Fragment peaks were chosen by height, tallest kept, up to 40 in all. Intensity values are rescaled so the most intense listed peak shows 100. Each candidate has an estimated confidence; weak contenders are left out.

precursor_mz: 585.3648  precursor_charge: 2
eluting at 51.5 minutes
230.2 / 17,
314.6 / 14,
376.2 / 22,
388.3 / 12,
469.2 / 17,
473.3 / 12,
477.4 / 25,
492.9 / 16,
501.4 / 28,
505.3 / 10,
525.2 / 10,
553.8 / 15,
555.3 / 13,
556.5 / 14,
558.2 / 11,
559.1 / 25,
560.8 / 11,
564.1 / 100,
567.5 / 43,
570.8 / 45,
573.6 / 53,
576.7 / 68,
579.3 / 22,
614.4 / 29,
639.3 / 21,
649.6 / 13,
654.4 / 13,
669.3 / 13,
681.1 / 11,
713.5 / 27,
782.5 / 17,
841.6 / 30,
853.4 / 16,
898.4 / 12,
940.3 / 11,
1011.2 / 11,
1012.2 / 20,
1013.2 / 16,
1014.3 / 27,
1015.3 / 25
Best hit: [TMT6plex]-SALIVQGPR 99%
Modifications: a TMT 6/10/11-plex tag on the N-terminus; Mass error: +1.7 ppm; Intensity explained: 27%; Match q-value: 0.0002; Taxon: Homo sapiens; Observed mass: 1168.715 Da; Order not fixed by the main ion series: S1-A2, G7-R9
Peak assignments: 388.3 = b2 | 473.3 = a3 | 501.4 = b3 | 556.5 = y5 | 576.7 = parent-H2O++ | 614.4 = b4 | 669.3 = y6 | 713.5 = b5 | 782.5 = y7 | 841.6 = b6

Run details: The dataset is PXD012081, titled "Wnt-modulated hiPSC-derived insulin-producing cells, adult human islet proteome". Sample source (organism): Homo sapiens. Sample conditions: run type: fraction series; material: hiPSC-derived pancreatic endocrine cells and adult pancreatic islets (mixed in TMT pool); extract: basic pH reversed-phase peptide fraction. Digestion of the proteins employed trypsin. Spectra were acquired by CID fragmentation; the instrument was Orbitrap Fusion. Fragment tolerance: 0.5 m/z.